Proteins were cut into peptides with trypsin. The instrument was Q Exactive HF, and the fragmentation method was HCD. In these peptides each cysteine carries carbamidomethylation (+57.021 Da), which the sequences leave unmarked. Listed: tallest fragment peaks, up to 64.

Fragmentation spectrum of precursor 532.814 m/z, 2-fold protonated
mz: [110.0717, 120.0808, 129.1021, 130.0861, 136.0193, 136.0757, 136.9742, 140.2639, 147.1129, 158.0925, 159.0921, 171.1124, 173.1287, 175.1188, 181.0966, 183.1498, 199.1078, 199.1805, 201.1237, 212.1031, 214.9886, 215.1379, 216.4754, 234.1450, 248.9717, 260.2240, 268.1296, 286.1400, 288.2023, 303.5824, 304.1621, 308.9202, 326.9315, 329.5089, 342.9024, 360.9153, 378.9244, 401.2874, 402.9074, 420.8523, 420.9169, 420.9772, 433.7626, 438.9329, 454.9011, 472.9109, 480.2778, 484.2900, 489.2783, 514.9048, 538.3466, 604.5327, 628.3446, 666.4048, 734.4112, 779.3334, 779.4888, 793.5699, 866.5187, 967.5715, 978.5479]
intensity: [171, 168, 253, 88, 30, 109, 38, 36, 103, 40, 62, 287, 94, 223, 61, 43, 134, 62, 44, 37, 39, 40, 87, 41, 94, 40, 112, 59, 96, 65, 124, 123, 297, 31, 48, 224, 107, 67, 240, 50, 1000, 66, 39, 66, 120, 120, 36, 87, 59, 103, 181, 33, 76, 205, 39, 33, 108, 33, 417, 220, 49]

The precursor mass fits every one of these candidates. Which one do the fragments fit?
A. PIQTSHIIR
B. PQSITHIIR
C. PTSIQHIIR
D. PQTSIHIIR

C
Ion matches (b and y): 6 for A, 6 for B, 12 for C and 6 for D.

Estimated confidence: very strong, 99%
What each peak is: 175.1188 (y(1)) | 288.2023 (y(2)) | 401.2874 (y(3)) | 538.3466 (y(4)) | 666.4048 (y(5)) | 779.4888 (y(6)) | 866.5187 (y(7)) | 433.7626 (y(7)++) | 967.5715 (y(8)) | 484.2900 (y(8)++) | 199.1078 (b(2)) | 286.1400 (b(3)) | 158.0925 (y(1)-NH3) | 181.0966 (b(2)-H2O) | 268.1296 (b(3)-H2O) | 171.1124 (a(2)) | 110.0717 (imm H)